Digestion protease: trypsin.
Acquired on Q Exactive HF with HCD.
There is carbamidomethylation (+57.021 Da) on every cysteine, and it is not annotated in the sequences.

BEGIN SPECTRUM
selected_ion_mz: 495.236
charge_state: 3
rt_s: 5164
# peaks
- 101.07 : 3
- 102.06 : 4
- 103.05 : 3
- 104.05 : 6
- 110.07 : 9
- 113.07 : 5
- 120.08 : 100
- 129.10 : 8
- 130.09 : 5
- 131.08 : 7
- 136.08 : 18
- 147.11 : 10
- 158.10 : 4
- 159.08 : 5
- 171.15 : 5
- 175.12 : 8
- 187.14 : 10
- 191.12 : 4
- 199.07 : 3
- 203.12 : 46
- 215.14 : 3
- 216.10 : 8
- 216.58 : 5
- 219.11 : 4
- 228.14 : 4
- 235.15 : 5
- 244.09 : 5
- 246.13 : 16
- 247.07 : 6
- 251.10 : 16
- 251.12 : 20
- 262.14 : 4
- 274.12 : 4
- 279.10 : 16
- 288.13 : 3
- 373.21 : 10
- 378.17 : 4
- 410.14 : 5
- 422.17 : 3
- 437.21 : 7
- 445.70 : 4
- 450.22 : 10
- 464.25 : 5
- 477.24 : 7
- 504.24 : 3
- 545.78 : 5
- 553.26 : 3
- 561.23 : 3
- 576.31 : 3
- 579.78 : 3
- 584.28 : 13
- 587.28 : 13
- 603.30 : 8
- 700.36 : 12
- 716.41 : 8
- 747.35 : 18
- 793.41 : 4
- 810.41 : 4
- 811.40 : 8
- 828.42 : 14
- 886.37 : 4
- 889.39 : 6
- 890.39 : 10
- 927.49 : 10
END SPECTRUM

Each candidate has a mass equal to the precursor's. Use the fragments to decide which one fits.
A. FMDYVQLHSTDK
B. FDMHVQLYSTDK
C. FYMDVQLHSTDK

FMDYVQLHSTDK, candidate A. The counts of b and y ions that match are 10 for A, 5 for B and 8 for C.

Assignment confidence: 99%
Assigned peaks: 101.07 Q immonium, 104.05 M immonium, 110.07 H immonium, 120.08 F immonium, 129.10 y1-H2O+, 130.09 y1-NH3+, 136.08 Y immonium, 147.11 y1+, 228.14 VQ internal, 247.07 MD internal, 251.10 DY-CO internal, 251.12 a2+, 262.14 y2+, 279.10 DY internal, 378.17 DYV internal, 410.14 MDY internal, 450.22 y4+, 464.25 y8++, 545.78 y9++, 587.28 y5+, 603.30 y10++, 700.36 y6+, 810.41 y7-H2O+, 811.40 y7-NH3+, 828.42 y7+, 927.49 y8+